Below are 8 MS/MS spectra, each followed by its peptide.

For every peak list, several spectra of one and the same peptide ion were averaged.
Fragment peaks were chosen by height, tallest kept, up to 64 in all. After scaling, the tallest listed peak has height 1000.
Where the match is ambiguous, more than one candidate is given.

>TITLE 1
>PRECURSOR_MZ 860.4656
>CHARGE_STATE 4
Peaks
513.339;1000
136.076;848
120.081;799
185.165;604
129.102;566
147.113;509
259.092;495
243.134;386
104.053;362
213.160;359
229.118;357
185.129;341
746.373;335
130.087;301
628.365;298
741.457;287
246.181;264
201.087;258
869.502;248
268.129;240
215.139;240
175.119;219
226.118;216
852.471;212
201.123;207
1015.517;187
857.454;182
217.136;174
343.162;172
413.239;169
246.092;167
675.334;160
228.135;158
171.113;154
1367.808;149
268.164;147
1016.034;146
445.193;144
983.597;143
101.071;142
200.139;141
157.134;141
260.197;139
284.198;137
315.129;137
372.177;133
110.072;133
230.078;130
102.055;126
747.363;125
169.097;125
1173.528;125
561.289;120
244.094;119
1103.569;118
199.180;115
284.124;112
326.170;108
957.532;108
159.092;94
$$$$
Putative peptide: EELPQFNSPTILLAENIYPSTVLQLDPAVVK
Est. probability: 90%
Lower-ranked matches: none close
Modified residues: none; Cleavages seen: 8 of 30; From protein: PEP-dependent dihydroxyacetone kinase, phosphoryl donor subunit DhaM (dhaM, P37349); Protein's organism: Escherichia coli; Residues whose order the peaks leave open: P4-L23, P27-V29
Peak identities: 147.11 y1, 246.18 y2, 513.34 y5, 628.37 y6, 741.46 y7, 869.50 y8, 259.09 b2, 372.18 b3, 129.10 y1-H2O, 130.09 y1-NH3, 102.06 a1, 268.16 internal-PAV, 284.12 internal-DPA, 315.13 internal-AEN, 326.17 internal-LDP, 101.07 Q immonium, 120.08 F immonium, 136.08 Y immonium

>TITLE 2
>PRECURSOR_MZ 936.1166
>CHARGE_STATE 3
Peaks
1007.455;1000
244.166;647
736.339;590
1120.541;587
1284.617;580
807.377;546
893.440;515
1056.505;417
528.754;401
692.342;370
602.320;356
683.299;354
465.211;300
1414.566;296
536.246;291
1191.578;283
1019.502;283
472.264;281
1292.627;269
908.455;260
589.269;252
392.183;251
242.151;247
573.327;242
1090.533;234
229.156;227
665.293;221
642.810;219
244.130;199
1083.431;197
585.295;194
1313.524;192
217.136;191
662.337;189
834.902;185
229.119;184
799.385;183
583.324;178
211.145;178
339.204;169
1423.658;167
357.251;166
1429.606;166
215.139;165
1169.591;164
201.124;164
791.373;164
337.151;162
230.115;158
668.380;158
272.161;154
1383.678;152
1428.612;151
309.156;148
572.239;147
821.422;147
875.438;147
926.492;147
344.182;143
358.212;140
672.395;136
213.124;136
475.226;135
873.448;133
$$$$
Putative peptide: EPGAQAEPLYLDVMTALAEAFNNGER
Est. probability: 98%
Lower-ranked matches: none close
Modified residues: none; Cleavages seen: 14 of 25; From protein: Probable pyruvate-flavodoxin oxidoreductase (ydbK, P52647); Protein's organism: Escherichia coli; Residues whose order the peaks leave open: E1-E7, P8-L9, A18-E19, N23-R26
Peak identities: 475.23 y4, 589.27 y5, 736.34 y6, 807.38 y7, 1007.46 y9, 1120.54 y10, 1191.58 y11, 1292.63 y12, 1423.66 y13, 683.30 b7, 893.44 b9, 1056.51 b10, 1169.59 b11, 1284.62 b12, 1383.68 b13, 572.24 y5-NH3, 337.15 b4-H2O, 465.21 b5-H2O, 536.25 b6-H2O, 665.29 b7-H2O, 875.44 b9-H2O, 201.12 internal-LD-CO, 211.15 internal-PL, 229.12 internal-LD, 392.18 internal-YLD, 602.32 internal-PLYLD

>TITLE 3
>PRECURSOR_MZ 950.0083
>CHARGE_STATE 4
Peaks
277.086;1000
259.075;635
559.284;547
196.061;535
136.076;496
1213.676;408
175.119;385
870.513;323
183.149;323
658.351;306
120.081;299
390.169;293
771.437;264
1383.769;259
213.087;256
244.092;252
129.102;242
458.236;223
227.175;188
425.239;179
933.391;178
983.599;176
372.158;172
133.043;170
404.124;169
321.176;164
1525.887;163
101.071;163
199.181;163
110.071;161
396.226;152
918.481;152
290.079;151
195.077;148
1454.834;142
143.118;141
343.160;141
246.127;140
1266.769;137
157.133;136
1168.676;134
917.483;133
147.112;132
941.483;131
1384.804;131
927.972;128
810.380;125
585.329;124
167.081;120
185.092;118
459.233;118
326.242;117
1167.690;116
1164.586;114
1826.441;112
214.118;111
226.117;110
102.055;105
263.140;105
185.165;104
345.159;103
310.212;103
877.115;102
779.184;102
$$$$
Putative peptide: EM[Oxidation]LPLVDKPLIQYVVN[Deamidated]EC[Carbamidomethyl]IAAGITEIVLVTHSSK
Est. probability: 90%
Lower-ranked matches: none close
Modified residues: oxidation on M2, deamidation on N16 and carbamidomethylation on C18; Cleavages seen: 14 of 33; From protein: UTP--glucose-1-phosphate uridylyltransferase (galU, P0AEP3); Protein's organism: Escherichia coli; Residues whose order the peaks leave open: E1-M2, P4-I19, G22-I23, T24-E25
Peak identities: 147.11 y1, 321.18 y3, 458.24 y4, 559.28 y5, 658.35 y6, 771.44 y7, 870.51 y8, 983.60 y9, 1213.68 y11, 1383.77 y13, 1454.83 y14, 1525.89 y15, 277.09 b2, 390.17 b3, 129.10 y1-H2O, 213.09 b2-CH4SO, 259.08 b2-H2O, 372.16 b3-H2O, 102.06 a1, 199.18 internal-LI-CO, 227.18 internal-LI, 263.14 internal-YV, 290.08 internal-EC[Carbamidomethyl], 310.21 internal-PLV, 326.24 internal-IVL, 345.16 internal-C[Carbamidomethyl]IA, 425.24 internal-PLVD, 101.07 Q immonium, 110.07 H immonium, 133.04 C(cam) immonium, 136.08 Y immonium, 459.23 y4+i

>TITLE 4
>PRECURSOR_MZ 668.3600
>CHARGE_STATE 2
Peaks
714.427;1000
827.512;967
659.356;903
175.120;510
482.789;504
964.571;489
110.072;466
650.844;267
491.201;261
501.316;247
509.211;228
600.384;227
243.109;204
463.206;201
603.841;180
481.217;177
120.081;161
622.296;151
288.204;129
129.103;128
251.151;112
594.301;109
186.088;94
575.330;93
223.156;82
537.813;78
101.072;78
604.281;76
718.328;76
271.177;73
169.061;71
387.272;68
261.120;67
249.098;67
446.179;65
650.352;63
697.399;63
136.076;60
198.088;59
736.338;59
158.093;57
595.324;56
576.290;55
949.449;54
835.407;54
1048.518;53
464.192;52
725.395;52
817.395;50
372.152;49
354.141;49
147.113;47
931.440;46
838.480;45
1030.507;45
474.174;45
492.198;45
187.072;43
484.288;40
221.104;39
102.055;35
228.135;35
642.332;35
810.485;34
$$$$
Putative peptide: EGGQHLNVNVLR
Est. probability: 99%
Lower-ranked matches: none close
Modified residues: none; Cleavages seen: 10 of 11; From protein: Autonomous glycyl radical cofactor (grcA, P68066); Protein's organism: Escherichia coli; Residues whose order the peaks leave open: G3-Q4
Peak identities: 175.12 y1, 288.20 y2, 387.27 y3, 501.32 y4, 600.38 y5, 714.43 y6, 827.51 y7, 964.57 y8, 482.79 y8^2, 575.33 y10^2, 603.84 y11^2, 187.07 b2, 372.15 b4, 509.21 b5, 622.30 b6, 736.34 b7, 835.41 b8, 949.45 b9, 1048.52 b10, 158.09 y1-NH3, 271.18 y2-NH3, 484.29 y4-NH3, 697.40 y6-NH3, 810.49 y7-NH3, 595.32 y11-NH3^2, 169.06 b2-H2O, 354.14 b4-H2O, 491.20 b5-H2O, 604.28 b6-H2O, 718.33 b7-H2O, 817.40 b8-H2O, 931.44 b9-H2O, 1030.51 b10-H2O, 102.06 a1, 481.22 a5, 594.30 a6, 659.36 p-H2O^2, 186.09 internal-GQ, 223.16 internal-HL-CO, 228.14 internal-LN, 243.11 internal-GGQ, 251.15 internal-HL, 101.07 Q immonium, 110.07 H immonium, 492.20 b5-H2O+i

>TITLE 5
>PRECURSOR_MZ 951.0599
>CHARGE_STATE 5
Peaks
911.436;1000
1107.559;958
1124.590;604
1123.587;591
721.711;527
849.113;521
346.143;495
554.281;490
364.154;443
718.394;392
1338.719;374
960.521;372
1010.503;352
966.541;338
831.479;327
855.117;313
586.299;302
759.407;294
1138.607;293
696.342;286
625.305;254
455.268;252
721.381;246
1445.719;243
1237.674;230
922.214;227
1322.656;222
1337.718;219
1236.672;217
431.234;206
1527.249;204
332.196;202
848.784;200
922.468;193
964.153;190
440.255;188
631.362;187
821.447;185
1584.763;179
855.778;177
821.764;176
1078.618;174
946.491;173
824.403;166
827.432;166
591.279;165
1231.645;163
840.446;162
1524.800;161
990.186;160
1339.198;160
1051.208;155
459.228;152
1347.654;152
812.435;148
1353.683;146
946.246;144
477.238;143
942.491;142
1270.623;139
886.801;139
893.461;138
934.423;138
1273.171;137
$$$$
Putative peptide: ESFINPVTNDTIFIHYIGPTKPWHDWAWDYPVSQAFMEAK
Est. probability: 90%
Lower-ranked matches: none close
Modified residues: none; Cleavages seen: 10 of 39; From protein: Lipopolysaccharide glucosyltransferase WaaO (waaO, P27128); Protein's organism: Escherichia coli; Residues whose order the peaks leave open: E1-F3, P6-D29, F36-K40
Peak identities: 625.31 y5, 696.34 y6, 824.40 y7, 911.44 y8, 1010.50 y9, 1107.56 y10, 554.28 y10^2, 1270.62 y11, 364.15 b3, 477.24 b4, 591.28 b5, 346.14 b3-H2O, 459.23 b4-H2O, 431.23 internal-YIGP

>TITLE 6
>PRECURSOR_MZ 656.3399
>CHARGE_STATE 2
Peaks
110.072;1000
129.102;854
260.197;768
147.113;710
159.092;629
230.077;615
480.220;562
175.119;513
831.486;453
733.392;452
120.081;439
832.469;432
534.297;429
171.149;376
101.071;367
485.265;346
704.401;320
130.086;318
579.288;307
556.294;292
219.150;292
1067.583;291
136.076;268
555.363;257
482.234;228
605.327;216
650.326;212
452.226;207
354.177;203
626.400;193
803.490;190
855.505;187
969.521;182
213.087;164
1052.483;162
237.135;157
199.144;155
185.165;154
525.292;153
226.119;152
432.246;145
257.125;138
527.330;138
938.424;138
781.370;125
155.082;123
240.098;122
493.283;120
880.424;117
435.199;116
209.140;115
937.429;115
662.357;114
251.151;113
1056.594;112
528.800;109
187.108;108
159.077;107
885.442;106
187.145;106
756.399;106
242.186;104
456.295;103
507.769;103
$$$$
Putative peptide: DNLHVAMVGDLK
Est. probability: 99%
Lower-ranked matches: none close
Modified residues: none; Cleavages seen: 9 of 11; From protein: Aspartate carbamoyltransferase catalytic subunit (pyrB, P0A786); Protein's organism: Escherichia coli; Residues whose order the peaks leave open: D1-N2, G9-D10
Peak identities: 147.11 y1, 260.20 y2, 432.25 y4, 662.36 y6, 733.39 y7, 832.47 y8, 969.52 y9, 485.27 y9^2, 230.08 b2, 480.22 b4, 579.29 b5, 650.33 b6, 781.37 b7, 1052.48 b10, 129.10 y1-H2O, 130.09 y1-NH3, 242.19 y2-H2O, 452.23 a4, 110.07 H immonium

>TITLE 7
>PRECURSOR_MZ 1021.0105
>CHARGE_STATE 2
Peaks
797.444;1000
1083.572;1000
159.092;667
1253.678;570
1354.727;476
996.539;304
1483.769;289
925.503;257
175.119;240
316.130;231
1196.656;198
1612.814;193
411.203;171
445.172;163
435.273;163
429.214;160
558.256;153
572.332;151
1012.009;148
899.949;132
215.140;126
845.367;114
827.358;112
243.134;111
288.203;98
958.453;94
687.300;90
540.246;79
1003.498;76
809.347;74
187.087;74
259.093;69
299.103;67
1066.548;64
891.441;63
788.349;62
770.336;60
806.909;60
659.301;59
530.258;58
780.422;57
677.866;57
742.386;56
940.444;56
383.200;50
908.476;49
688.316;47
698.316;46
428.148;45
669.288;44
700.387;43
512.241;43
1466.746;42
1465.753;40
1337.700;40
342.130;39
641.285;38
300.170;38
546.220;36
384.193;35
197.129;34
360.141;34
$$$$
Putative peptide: ELWEETGISAQPQHFIR
Est. probability: 99%
Lower-ranked matches: none close
Modified residues: none; Cleavages seen: 15 of 16; From protein: Phosphatase NudJ (nudJ, P0AEI6); Protein's organism: Escherichia coli; Residues whose order the peaks leave open: E1-L2
Peak identities: 175.12 y1, 288.20 y2, 435.27 y3, 572.33 y4, 700.39 y5, 797.44 y6, 925.50 y7, 996.54 y8, 1083.57 y9, 1196.66 y10, 1253.68 y11, 1354.73 y12, 677.87 y12^2, 1483.77 y13, 742.39 y13^2, 1612.81 y14, 806.91 y14^2, 899.95 y15^2, 243.13 b2, 429.21 b3, 558.26 b4, 687.30 b5, 788.35 b6, 845.37 b7, 958.45 b8, 780.42 y6-NH3, 908.48 y7-NH3, 1066.55 y9-NH3, 1337.70 y12-NH3, 1465.75 y13-H2O, 1466.75 y13-NH3, 891.44 y15-NH3^2, 411.20 b3-H2O, 540.25 b4-H2O, 669.29 b5-H2O, 770.34 b6-H2O, 827.36 b7-H2O, 940.44 b8-H2O, 215.14 a2, 530.26 a4, 659.30 a5, 1012.01 p-H2O^2, 259.09 internal-EE, 300.17 internal-LW, 316.13 internal-WE, 342.13 internal-EET-H2O, 360.14 internal-EET, 384.19 internal-SAQP, 445.17 internal-WEE, 546.22 internal-WEET, 159.09 W immonium

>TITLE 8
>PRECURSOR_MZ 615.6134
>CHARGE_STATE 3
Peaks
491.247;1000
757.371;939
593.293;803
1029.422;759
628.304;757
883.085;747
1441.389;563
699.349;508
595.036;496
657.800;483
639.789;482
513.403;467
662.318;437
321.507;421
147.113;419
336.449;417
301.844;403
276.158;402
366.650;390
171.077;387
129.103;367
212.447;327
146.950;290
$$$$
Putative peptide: ESDSLEDRDVAHSQEK
Est. probability: 90%
Lower-ranked matches: none close
Modified residues: none; Cleavages seen: 6 of 15; From protein: Propionate--CoA ligase (prpE, P77495); Protein's organism: Escherichia coli; Residues whose order the peaks leave open: E1-D3, S4-V10, S13-Q14
Peak identities: 147.11 y1, 276.16 y2, 491.25 y4, 628.30 y5, 699.35 y6, 757.37 y13^2, 129.10 y1-H2O, 1029.42 b9-H2O

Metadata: The sample analysed here came from Escherichia coli. Ions fragmented via HCD.